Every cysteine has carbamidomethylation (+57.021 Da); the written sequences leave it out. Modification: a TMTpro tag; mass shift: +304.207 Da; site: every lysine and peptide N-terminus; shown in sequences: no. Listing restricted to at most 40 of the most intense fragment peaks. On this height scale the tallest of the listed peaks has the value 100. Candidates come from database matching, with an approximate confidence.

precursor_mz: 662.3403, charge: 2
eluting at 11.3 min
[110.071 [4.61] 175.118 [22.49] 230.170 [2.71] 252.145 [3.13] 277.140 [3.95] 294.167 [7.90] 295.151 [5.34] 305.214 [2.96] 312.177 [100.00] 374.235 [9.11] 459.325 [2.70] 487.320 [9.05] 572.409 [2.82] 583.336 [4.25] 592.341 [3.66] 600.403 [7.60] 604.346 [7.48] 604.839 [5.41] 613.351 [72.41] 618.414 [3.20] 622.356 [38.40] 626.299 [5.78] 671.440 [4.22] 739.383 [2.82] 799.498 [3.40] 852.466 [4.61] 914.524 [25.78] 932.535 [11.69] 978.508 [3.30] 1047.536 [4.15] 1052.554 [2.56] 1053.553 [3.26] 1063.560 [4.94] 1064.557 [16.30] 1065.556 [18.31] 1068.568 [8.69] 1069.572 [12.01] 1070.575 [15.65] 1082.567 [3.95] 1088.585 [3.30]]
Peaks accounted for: immonium H at 110.071; y1 at 175.118; y2-18 at 294.167; y2-17 at 295.151; cleaved tag at 305.214; y2 at 312.177; b2-98 at 487.320; b3-98 at 600.403; prec-98^2 at 613.351; y5 at 626.299; b4-98 at 671.440; y6 at 739.383; b5-98 at 799.498; y7 at 852.466; b6-98 at 914.524
Proposed sequence: S(ph)LIAQDHR
Probability: 0.99
Competing matches: none
Mods: phosphorylation on S1
Matched intensity: 59%
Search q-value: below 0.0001
Measured neutral mass: 1322.666 Da

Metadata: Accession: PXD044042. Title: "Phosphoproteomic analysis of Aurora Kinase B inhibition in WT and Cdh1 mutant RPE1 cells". Organism of origin: Homo sapiens. The protein sample was treated with trypsin for digestion. The spectra come from Orbitrap Eclipse, and fragmentation was by HCD.